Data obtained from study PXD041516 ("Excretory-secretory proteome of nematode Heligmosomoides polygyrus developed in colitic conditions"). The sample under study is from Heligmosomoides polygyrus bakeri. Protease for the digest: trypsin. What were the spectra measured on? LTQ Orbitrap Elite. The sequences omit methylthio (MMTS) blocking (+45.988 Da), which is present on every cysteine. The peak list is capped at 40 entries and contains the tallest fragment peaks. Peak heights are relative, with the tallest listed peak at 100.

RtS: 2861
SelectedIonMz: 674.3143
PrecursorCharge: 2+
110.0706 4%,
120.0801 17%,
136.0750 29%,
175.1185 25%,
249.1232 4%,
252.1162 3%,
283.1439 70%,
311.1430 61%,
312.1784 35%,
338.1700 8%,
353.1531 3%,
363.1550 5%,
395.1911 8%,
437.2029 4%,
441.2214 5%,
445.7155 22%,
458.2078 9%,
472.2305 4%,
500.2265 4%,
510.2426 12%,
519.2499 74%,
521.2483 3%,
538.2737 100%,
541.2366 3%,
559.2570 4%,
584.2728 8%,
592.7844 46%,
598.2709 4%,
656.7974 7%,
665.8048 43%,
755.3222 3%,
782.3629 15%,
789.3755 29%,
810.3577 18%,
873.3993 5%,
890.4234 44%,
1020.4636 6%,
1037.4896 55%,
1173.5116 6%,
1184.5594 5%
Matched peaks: 175.1185: y1, 312.1784: y2, 441.2214: y3, 538.2737: y4, 338.1700: y5 2+, 789.3755: y6, 395.1911: y6 2+, 890.4234: y7, 445.7155: y7 2+, 1037.4896: y8, 519.2499: y8 2+, 1184.5594: y9, 592.7844: y9 2+, 311.1430: b2, 458.2078: b3, 559.2570: b4, 810.3577: b6, 1173.5116: b9, 521.2483: y4-NH3, 873.3993: y7-NH3, 437.2029: y7-NH3 2+, 1020.4636: y8-NH3, 510.2426: y8-H2O 2+, 584.2728: y9-NH3 2+, 283.1439: a2, 782.3629: a6, 665.8048: precursor-NH3 2+, 249.1232: int. FT, 500.2265: int. FTNH, 110.0706: imm. H, 120.0801: imm. F, 136.0750: imm. Y
ID: YFFTNHPEHR
Reliability: 0.99
Calculated monoisotopic mass: 1346.6156 Da | Intensity explained: 96% | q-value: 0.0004 | Neutral mass: 1346.614 Da